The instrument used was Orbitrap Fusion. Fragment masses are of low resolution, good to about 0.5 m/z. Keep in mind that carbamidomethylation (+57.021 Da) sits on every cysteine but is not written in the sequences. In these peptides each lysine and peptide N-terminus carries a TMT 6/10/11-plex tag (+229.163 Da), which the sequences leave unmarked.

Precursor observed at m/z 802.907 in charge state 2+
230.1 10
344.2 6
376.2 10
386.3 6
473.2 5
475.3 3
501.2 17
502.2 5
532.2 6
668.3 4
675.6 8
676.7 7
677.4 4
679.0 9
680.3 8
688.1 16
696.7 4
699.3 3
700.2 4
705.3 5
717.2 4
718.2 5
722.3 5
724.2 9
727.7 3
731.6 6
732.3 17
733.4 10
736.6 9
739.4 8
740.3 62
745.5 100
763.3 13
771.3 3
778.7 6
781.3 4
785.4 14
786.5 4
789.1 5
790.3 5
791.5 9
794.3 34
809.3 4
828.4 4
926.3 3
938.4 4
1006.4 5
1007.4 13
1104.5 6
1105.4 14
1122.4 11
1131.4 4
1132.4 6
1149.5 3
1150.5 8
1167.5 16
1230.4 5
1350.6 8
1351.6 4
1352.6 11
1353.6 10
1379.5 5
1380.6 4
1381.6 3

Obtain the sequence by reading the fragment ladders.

With m/z 802.907 and charge 2+, the precursor has a neutral mass of 1603.799 Da.

For the y series, read from the C-terminus and start from water plus a proton (19.018):
y1 376.2: +357.2 = K(+229.16)
y2 475.3: +99.1 = V
y3 532.2: +56.9 = G
y? 1104.5: +572.3 = an open gap
Gap between the last y ion and the whole peptide (MH+): 500.3 = perhaps D + R, after taking off the terminal +229.16 (order unknown)

b series | from N-terminus | start H+ (1.007):
b1 386.3: +385.3 = R with the terminal +229.16
b2 501.2: +114.9 = D
b? 668.3: +167.1 = an open gap
b? 926.3: +258.0 = a gap consistent with E + E

Given the precursor mass, the b ion at 926.3 and the y ion at 532.2 break bonds that are 147.3 apart: F

Putting the steps together: RD(167.1 Da)(258.0 Da)FGVK. This is not a full sequence.

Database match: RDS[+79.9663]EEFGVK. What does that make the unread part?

S[+79.9663] accounts for the 167.1 gap (calc. 166.998).
EE accounts for the 258.0 gap (calc. 258.085).
Peptide mass: 1603.801 Da (calculated).

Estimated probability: 99%
Matched peaks: 376.2 -> y1, 386.3 -> b1, 473.2 -> a2, 475.3 -> y2, 501.2 -> b2, 502.2 -> b2 iso1, 532.2 -> y3, 668.3 -> b3, 699.3 -> b4-H3PO4, 791.5 -> y5-NH3, 794.3 -> parent-H2O²⁺, 828.4 -> b5-H3PO4, 926.3 -> b5, 1006.4 -> y7-H3PO4, 1104.5 -> y7, 1131.4 -> b8-H3PO4